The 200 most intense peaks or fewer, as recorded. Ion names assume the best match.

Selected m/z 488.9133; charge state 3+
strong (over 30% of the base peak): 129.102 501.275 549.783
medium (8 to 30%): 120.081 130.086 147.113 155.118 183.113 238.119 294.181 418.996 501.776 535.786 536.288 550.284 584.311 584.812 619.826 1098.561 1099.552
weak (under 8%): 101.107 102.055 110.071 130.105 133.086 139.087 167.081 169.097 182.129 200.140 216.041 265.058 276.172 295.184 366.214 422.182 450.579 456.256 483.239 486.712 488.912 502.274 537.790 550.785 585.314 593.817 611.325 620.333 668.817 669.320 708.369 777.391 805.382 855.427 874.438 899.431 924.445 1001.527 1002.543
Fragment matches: 101.107 (a1) | 102.055 (imm E) | 120.081 (imm F) | 129.102 (y1-H2O) | 130.086 (y1-NH3) | 130.105 (y1-H2O M+1) | 147.113 (y1) | 169.097 (internal-AP) | 182.129 (b2-H2O) | 183.113 (b2-NH3) | 200.140 (b2) | 265.058 (internal-PS[Phospho]) | 276.172 (y2-H2O) | 294.181 (y2) | 295.184 (y2 M+1) | 366.214 (b4-H3PO4) | 456.256 (precursor-H3PO4³⁺) | 483.239 (precursor-NH3³⁺) | 488.912 (precursor³⁺) | 501.275 (y8²⁺) | 501.776 (y8²⁺ M+1) | 502.274 (y8²⁺ M+2) | 535.786 (y9-H3PO4²⁺) | 536.288 (y9-H3PO4²⁺ M+1) | 584.311 (y10-H3PO4²⁺) | 584.812 (y10-H3PO4²⁺ M+1) | 585.314 (y10-H3PO4²⁺ M+2) | 619.826 (y11-H3PO4²⁺) | 620.333 (y11-H3PO4²⁺ M+1) | 668.817 (y11²⁺) | 669.320 (y11²⁺ M+1) | 708.369 (internal-PPRVEE)
Best match: KAPS[Phospho]PPRVEEFK
Certainty: 0.99
Mods: phosphorylation on S4; Formula: C63H102N17O21P; Calculated monoisotopic mass: 1463.7174 Da; Error: +0.5 ppm; Explained intensity: 66%; Backbone bonds with an ion: 5 of 11

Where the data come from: The sample originates from Caenorhabditis elegans. The study asks how C. elegans encodes a learned salt concentration, and seeks neuronal targets of the kinase PKC-1. Neuron-specific proteins were biotinylated by pan-neuronal TurboID and enriched with streptavidin. Total and phosphopeptide profiles were then compared between pkc-1 loss-of-function mutants and worms expressing gain-of-function pkc-1 pan-neuronally, in triplicate. Experimental condition: material: whole animals, neuronal proteins labelled by TurboID; genotype: pan-neuronal pkc-1(A160E) gain of function; pan-neuronal TurboID; time: young adult; extract: streptavidin-enriched proteins, phosphopeptides. Protein digestion was performed with trypsin. Spectra were acquired by HCD fragmentation; the instrument was Q Exactive HF.